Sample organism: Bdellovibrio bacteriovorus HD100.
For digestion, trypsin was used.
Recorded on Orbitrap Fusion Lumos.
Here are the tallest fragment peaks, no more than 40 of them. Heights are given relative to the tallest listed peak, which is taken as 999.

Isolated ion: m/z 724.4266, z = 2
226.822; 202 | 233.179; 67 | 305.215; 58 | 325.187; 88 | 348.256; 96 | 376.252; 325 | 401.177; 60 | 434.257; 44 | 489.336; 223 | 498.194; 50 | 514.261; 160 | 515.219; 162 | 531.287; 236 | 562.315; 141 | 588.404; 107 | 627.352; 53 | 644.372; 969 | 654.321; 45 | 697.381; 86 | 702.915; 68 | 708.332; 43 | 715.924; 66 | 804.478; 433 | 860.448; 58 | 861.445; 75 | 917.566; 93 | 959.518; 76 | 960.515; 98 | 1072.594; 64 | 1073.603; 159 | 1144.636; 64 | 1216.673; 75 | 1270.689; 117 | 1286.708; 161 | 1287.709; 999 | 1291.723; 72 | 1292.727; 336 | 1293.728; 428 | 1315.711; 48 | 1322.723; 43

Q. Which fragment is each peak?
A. 531.287: y5; 644.372: y6; 860.448: y8; 959.518: y9; 1072.594: y10; 376.252: b1; 489.336: b2; 588.404: b3; 804.478: b5; 917.566: b6; 514.261: y5-NH3; 627.352: y6-NH3; 348.256: a1; 305.215: cleaved tag

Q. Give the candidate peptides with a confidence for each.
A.
1. [TMTpro]-AIVTDIPGTTR: 0.99

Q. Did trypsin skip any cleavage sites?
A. None present.